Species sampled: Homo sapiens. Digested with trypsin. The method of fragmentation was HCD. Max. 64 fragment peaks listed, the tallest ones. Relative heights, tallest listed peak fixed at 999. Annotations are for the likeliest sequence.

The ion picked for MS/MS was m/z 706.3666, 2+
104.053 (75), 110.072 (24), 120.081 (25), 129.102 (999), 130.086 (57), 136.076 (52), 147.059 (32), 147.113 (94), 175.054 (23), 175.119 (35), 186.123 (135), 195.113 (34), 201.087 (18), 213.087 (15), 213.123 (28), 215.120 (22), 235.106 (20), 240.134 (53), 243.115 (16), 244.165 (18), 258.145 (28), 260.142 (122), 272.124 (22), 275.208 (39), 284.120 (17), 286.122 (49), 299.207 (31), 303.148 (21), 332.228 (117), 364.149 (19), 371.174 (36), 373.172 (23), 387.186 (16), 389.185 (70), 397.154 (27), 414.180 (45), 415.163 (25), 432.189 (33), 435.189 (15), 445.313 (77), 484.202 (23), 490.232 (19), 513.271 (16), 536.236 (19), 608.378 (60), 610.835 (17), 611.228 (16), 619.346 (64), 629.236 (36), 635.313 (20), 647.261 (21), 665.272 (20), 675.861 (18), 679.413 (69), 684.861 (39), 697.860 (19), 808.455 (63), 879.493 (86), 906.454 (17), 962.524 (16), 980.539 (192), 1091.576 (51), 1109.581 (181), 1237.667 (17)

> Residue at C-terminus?
K (lysine).

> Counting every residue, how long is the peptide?
It contains 12 residues.

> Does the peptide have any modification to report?
Yes, report carbamylation on the N-terminus.

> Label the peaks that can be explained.
y1 147.113; y2 275.208; y3 332.228; y4 445.313; y5 608.378; y6 679.413; y7 808.455; y8 879.493; y9 980.539; y10 1109.581; y11 1237.667; y11 2+ 619.346; b1 175.054; b2 303.148; b3 432.189; y1-H2O 129.102; y1-NH3 130.086; y9-H2O 962.524; y10-H2O 1091.576; y11-NH3 2+ 610.835; b2-NH3 286.122; b3-H2O 414.180; b3-NH3 415.163; a1 147.059; int. GK 186.123; int. AE 201.087; int. AY 235.106; int. KE-H2O 240.134; int. KE 258.145; int. AEA 272.124; int. LGK 299.207; int. EAY 364.149; int. TAEA 373.172; int. AEAY 435.189; imm(M) 104.053; imm(Y) 136.076

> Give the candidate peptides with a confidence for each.
[Carbamyl]-MKETAEAYLGKK
Reliability: very high
Alternatives: none

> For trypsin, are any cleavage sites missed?
Cleavage did not occur after K2 and K11; the total is 2.

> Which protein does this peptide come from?
Endoplasmic reticulum chaperone BiP (HSPA5, P11021), residues 153 to 164.

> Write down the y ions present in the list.
y1, y2, y3, y4, y5, y6, y7, y8, y9, y10 and y11.